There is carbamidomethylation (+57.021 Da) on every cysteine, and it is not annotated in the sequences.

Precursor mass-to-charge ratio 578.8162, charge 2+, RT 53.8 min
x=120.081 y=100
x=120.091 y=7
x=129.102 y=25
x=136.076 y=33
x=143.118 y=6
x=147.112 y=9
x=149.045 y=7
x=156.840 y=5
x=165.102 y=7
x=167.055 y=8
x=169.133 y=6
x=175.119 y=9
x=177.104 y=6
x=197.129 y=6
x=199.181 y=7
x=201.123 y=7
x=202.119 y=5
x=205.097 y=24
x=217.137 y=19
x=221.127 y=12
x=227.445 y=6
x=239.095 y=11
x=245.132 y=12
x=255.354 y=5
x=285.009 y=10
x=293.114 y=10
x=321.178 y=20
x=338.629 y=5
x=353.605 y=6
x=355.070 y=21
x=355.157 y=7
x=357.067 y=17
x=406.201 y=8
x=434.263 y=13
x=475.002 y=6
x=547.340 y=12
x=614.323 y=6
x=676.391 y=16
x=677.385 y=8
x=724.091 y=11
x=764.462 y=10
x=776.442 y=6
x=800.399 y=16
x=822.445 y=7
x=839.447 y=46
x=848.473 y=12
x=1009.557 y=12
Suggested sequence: FGLYEVITSK (near certain)
Formula: C55H85N11O16 | Mass error: +0.2 ppm | Bonds covered: 7 of 9 | Observed mass: 1155.618 Da | Stretches of unproven order: V6-I7, T8-S9
Matched peaks: imm(F) (120.081), y7 (839.447), imm(Y) (136.076), y1-H2O (129.102), b2 (205.097), y6 (676.391), y9 (1009.557), y5 (547.340), int. YE (293.114), y1 (147.112), int. LYE (406.201), b7 (822.445), a2 (177.104)

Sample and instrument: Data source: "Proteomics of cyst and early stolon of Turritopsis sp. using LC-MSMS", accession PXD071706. Sample details: organism: Turritopsis sp; material: cyst; treatment: mechanical injury. Peptides were generated by digestion with trypsin. The measurements used LTQ Orbitrap as the mass spectrometer and HCD for fragmentation.